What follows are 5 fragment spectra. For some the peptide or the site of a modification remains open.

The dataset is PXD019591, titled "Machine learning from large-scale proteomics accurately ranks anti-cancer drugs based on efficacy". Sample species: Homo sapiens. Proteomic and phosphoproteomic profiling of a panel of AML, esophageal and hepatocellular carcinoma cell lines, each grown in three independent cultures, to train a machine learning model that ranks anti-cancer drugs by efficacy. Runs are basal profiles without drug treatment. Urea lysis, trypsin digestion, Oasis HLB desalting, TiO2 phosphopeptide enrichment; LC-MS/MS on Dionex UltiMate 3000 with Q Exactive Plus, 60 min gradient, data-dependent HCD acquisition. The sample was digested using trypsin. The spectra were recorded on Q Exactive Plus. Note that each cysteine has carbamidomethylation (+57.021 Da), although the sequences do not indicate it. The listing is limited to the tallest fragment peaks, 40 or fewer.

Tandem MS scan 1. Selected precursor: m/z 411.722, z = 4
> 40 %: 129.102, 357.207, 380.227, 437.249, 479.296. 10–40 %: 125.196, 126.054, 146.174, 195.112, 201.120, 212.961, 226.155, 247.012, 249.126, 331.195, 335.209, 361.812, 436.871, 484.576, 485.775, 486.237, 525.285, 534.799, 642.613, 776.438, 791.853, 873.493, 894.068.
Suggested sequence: KGPPVPPPPKHT[+79.9663]PSK
Confidence in the match: 0.80
Alternatives: KGPPVPPPPKHTPS[+79.9663]K, 0.10
The fragments leave the site open.
Fragment annotation (best match):
y1-H2O: 129.102
PP internal: 195.112
PK internal: 226.155
y3: 331.195
b4: 380.227
y8-H3PO4^2+: 437.249
b5: 479.296
y9-H3PO4^2+: 485.775
y8^2+: 486.237
y7-H3PO4: 776.438
y8-H3PO4: 873.493

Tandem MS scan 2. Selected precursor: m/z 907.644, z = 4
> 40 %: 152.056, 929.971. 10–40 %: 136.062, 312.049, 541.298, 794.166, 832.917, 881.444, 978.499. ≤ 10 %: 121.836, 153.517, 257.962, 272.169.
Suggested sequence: AS[+79.9663]PDSSSCGERS[+79.9663]PPPPPPPPSDEALLHCVLEGK
Confidence in the match: 0.20
Alternatives: ASPDS[+79.9663]SSCGERS[+79.9663]PPPPPPPPSDEALLHCVLEGK, 0.05; ASPDSS[+79.9663]SCGERS[+79.9663]PPPPPPPPSDEALLHCVLEGK, 0.05; ASPDSSS[+79.9663]CGERS[+79.9663]PPPPPPPPSDEALLHCVLEGK, 0.05; another sequence or form, 0.65
The fragments leave the site open.
Fragment annotation (best match):
y15^2+: 832.917
y16^2+: 881.444
y17^2+: 929.971
y18^2+: 978.499

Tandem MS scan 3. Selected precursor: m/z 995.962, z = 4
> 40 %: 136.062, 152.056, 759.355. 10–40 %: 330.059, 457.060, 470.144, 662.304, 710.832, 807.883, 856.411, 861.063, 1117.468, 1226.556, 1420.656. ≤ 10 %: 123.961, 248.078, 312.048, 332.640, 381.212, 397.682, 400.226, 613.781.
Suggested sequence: SEATAGRS[+79.9663]PPTPTVTLGPDCPPPPPPPPPNNNNNNNSK
Confidence in the match: 0.40
Alternatives: S[+79.9663]EATAGRSPPTPTVTLGPDCPPPPPPPPPNNNNNNNSK, 0.05; SEATAGRSPPT[+79.9663]PTVTLGPDCPPPPPPPPPNNNNNNNSK, 0.05; another sequence or form, 0.50
The fragments leave the site open.
Fragment annotation (best match):
y11^2+: 613.781
y12^2+: 662.304
y13^2+: 710.832
y14^2+: 759.355
y15^2+: 807.883
y16^2+: 856.411
b11-H2O: 1117.468
y11: 1226.556
y13: 1420.656

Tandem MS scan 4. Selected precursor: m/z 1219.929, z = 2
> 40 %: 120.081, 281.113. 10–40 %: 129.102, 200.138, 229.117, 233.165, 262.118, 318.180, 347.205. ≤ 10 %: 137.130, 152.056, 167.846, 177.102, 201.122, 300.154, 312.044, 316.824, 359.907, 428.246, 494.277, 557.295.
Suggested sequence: VEAKEES[+79.9663]EES[+79.9663]DEDM[+15.9949]GFGLFD
Confidence in the match: 0.90
Theoretical neutral mass: 2437.8434 Da | Cleavages seen: 5 of 19
Fragment annotation:
imm(F): 120.081
AK internal: 200.138
a2: 201.122
b2: 229.117
GFG internal: 262.118
y2: 281.113
b3: 300.154
FGL internal: 318.180
b4: 428.246
b5: 557.295

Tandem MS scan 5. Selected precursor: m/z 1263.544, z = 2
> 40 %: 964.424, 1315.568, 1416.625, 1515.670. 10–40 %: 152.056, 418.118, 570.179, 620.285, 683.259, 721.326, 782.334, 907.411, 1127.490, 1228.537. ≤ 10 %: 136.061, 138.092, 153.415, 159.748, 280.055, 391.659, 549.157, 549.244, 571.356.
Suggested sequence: LVTS[+79.9663]PCCIVTSTYGWTANMER
Confidence in the match: 0.85
Alternatives: LVT[+79.9663]SPCCIVTSTYGWTANMER, 0.15
The fragments leave the site open.
Theoretical neutral mass: 2525.0790 Da | Cleavages seen: 10 of 20
Fragment annotation (best match):
PCC internal: 418.118
y4: 549.244
y5: 620.285
y6: 721.326
y7: 907.411
y8: 964.424
y9: 1127.490
y10: 1228.537
y11: 1315.568
y12: 1416.625
y13: 1515.670